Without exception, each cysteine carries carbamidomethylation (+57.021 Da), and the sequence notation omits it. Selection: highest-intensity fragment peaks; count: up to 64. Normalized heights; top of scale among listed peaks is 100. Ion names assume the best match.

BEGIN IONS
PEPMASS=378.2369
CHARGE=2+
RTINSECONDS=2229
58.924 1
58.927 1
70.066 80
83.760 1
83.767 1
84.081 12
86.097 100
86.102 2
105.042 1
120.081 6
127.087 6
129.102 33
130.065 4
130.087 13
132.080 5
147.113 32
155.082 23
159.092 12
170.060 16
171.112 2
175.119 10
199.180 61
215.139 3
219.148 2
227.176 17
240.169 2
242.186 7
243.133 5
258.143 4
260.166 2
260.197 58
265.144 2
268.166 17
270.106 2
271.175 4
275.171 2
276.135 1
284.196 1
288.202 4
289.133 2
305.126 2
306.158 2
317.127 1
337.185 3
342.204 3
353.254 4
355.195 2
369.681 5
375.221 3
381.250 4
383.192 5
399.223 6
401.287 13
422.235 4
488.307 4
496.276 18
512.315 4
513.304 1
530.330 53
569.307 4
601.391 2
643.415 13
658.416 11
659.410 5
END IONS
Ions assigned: 147.113 -> y1 +K | 260.197 -> y2 +L | 375.221 -> y3 +D | 488.307 -> y4 +L | 601.391 -> y5 +L | 658.416 -> y6 +G | 155.082 -> b2 +PG | 268.166 -> b3 +L | 381.250 -> b4 +L | 496.276 -> b5 +D | 129.102 -> y1-H2O | 130.087 -> y1-NH3 | 242.186 -> y2-H2O | 127.087 -> a2 | 240.169 -> a3 | 353.254 -> a4 | 171.112 -> internal-GL | 199.180 -> internal-LL-CO | 227.176 -> internal-LL | 284.196 -> internal-GLL | 342.204 -> internal-LLD | 399.223 -> internal-GLLD | 70.066 -> P immonium | 84.081 -> K-NH3 immonium | 86.097 -> L/I immonium
Candidate peptides:
#1 PGLLDLK | 85%
#2 another sequence or form | 15%
Mods: none | Formula: C35H62N8O10 | Calculated monoisotopic mass: 754.4589 Da | Precursor error: +0.5 ppm | Intensity explained: 71% | Neutral mass: 754.459 Da | Order taken from the database: none

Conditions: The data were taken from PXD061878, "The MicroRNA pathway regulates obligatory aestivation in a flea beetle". The sample derives from Psylliodes chrysocephalus. Recorded for this sample: material: whole body, adult females (pool of 4). Cleaved with trypsin. Measured on Q Exactive (HCD).